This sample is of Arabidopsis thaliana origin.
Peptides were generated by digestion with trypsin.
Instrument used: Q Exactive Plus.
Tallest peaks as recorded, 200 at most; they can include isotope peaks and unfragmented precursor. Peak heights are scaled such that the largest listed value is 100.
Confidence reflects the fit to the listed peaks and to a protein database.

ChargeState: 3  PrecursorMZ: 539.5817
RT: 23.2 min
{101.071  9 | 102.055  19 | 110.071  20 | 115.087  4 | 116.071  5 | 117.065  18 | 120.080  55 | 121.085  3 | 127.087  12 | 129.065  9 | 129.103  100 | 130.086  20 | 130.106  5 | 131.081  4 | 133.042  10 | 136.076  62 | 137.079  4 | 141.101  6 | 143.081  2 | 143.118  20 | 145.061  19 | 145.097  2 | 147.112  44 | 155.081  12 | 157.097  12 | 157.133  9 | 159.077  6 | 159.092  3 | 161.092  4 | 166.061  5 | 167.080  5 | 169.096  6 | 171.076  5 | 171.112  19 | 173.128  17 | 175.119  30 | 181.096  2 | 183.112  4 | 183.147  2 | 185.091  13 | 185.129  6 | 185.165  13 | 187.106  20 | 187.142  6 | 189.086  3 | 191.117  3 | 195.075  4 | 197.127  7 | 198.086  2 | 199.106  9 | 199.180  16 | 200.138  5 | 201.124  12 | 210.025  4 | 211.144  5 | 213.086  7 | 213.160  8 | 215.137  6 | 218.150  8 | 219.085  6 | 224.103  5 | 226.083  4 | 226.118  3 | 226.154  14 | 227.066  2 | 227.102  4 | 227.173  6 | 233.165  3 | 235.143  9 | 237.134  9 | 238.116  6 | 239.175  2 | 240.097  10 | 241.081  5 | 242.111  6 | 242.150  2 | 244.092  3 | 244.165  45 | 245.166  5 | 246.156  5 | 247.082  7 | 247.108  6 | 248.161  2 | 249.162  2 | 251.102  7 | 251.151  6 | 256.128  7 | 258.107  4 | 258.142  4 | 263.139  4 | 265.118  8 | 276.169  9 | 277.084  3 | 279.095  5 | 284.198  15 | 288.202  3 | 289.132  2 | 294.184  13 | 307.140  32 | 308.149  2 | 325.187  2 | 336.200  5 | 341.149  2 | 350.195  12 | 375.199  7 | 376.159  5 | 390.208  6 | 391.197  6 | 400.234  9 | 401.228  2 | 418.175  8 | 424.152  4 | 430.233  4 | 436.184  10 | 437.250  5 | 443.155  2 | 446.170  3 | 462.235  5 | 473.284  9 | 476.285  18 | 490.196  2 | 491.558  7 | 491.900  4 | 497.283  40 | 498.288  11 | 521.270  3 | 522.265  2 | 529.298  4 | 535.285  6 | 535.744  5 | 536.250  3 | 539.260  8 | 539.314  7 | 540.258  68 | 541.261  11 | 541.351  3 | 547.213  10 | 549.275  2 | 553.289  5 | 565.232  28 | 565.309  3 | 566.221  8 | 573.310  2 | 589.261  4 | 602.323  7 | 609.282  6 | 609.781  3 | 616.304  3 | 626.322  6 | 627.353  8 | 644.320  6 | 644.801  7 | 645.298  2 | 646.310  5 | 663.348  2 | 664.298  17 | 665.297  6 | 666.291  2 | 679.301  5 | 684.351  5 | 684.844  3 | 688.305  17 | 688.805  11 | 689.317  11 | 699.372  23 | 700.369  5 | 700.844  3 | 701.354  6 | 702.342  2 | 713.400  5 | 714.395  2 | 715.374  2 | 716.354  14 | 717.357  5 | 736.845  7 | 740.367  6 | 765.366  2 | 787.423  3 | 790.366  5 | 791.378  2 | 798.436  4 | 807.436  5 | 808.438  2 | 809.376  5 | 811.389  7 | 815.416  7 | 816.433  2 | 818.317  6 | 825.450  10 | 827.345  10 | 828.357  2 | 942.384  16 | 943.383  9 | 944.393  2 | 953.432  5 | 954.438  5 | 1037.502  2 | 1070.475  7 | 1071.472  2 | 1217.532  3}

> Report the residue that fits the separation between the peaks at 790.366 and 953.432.
Between the peaks lies a gap of 163.066, matching tyrosine (Y), for which the residue mass is 163.063.

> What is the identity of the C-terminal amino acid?
Residue: lysine (K).

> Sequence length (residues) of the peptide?
Residues: 14.

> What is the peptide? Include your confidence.
SGPSAFKDYVEEC[Carbamidomethyl]K - very strong, 99%

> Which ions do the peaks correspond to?
129.103 y1-H2O, 136.076 immonium Y, 120.080 immonium F, 147.112 y1, 307.140 y2, 565.232 y4, 130.086 y1-NH3, 102.055 immonium E, 145.061 b2, 117.065 a2, 688.305 y11++, 664.298 y5, 942.384 y7, 688.805 y11++ M+1, 133.042 immonium C(cam), 827.345 y6, 436.184 y3, 547.213 y4-H2O, 943.383 y7 M+1, 418.175 y3-H2O, 256.128 internal-PSA, 491.558 y12+++, 1070.475 y8, 644.801 y10++, 736.845 y12++, 665.297 y5 M+1, 242.111 b3, 391.197 internal-FKD, 238.116 internal-PSA-H2O, 609.282 y9++, 130.106 y1-H2O M+1, 953.432 b9, 535.744 y8++, 679.301 y11-H2O++, 954.438 b9 M+1, 790.366 b8, 224.103 b3-H2O, 462.235 internal-AFKD, 137.079 immonium Y M+1, 121.085 immonium F M+1, 536.250 y8++ M+1, 609.781 y9++ M+1, 1217.532 y9, 289.132 y2-H2O, 1071.472 y8 M+1, 944.393 y7 M+2, 645.298 y10++ M+1